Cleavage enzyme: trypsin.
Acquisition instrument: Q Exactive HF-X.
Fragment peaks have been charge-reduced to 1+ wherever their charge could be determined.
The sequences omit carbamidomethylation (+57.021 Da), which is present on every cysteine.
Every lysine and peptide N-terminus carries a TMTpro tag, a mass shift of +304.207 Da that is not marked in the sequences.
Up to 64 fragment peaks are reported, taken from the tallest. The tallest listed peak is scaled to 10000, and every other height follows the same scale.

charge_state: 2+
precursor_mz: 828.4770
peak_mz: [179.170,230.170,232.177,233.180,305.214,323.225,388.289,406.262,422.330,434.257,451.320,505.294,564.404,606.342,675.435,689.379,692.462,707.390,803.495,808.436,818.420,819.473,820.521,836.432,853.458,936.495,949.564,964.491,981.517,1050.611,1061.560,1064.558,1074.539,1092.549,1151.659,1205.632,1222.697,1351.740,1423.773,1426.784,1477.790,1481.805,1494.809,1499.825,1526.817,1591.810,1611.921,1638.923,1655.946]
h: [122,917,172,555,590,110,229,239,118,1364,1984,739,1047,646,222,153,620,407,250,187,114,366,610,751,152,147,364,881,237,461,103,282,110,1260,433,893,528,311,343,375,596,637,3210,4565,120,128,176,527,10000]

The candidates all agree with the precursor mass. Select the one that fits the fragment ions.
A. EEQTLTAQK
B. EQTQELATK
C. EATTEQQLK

Best fit: C
Matched b and y ions per candidate: 4 for A, 4 for B and 16 for C.

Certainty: 99%
Explained peaks:
whole tag	305.214
a1	406.262
b1	434.257
y1	451.320
b2	505.294
y2	564.404
b3	606.342
y3-17	675.435
b4-18	689.379
y3	692.462
b4	707.390
y4-17	803.495
a5	808.436
b5-18	818.420
parent-18^2+	819.473
y4	820.521
b5	836.432
a6	936.495
y5	949.564
b6	964.491
y6	1050.611
a7	1064.558
b7-18	1074.539
b7	1092.549
y7	1151.659
b8	1205.632
y8	1222.697
parent	1655.946